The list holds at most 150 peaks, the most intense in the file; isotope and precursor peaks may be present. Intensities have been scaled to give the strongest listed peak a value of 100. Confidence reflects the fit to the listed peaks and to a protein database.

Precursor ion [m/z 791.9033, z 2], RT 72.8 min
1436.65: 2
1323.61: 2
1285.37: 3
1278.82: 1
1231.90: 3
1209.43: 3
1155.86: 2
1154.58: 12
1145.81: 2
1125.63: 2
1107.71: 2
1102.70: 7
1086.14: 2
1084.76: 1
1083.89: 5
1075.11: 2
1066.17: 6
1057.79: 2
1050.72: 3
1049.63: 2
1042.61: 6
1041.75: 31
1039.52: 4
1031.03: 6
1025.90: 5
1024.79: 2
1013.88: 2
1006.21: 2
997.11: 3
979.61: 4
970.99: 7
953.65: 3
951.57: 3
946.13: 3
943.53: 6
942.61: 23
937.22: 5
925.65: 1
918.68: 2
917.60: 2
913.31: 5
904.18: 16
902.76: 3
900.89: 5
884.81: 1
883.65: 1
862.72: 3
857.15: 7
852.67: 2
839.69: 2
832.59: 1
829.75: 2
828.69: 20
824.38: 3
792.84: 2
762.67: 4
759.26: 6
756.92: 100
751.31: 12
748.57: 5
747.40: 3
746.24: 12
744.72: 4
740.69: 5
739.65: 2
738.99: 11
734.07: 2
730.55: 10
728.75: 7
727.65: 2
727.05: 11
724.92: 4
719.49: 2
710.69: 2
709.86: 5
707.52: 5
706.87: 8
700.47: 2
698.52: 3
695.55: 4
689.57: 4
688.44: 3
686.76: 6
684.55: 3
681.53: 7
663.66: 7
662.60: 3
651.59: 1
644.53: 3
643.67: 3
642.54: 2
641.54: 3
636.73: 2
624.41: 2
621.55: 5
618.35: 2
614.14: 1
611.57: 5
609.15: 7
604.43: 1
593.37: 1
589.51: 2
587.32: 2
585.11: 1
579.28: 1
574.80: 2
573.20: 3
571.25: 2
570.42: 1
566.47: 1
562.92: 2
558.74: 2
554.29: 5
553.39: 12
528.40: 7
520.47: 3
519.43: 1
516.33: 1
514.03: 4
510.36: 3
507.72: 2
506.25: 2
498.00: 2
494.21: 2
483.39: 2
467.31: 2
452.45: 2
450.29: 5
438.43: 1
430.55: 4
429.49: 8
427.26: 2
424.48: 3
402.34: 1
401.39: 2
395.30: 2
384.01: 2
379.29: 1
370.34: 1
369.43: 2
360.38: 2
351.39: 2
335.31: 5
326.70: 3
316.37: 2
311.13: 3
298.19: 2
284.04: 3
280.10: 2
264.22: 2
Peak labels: {"335.31": "y2", "553.39": "y4", "681.53": "y5", "828.69": "y6", "942.61": "y7", "1041.75": "y8", "1154.58": "y9", "316.37": "b3", "429.49": "b4", "641.54": "b6", "902.76": "b8", "1231.90": "b11-NH3", "554.29": "y4 M+1", "829.75": "y6 M+1", "943.53": "y7 M+1", "1042.61": "y8 M+1"}
Possible identities:
  ISDLIVNFQAFC[+57.0215]R (prob. 99%)
PTMs: carbamidomethylation on C12
Theoretical neutral mass: 1581.7973 Da
Mass error: -3.3 ppm
Explained intensity: 21%
Observed mass: 1581.792 Da

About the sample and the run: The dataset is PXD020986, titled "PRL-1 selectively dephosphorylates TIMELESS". Sample species: Drosophila melanogaster. Recorded for this sample: strain: S2; material: cells, immunoprecipitated gel band. Peptides were produced with trypsin as the protease. Peptides were fragmented with CID and the spectra were recorded on LTQ Orbitrap Elite. Fragment m/z values are accurate only to about 0.5.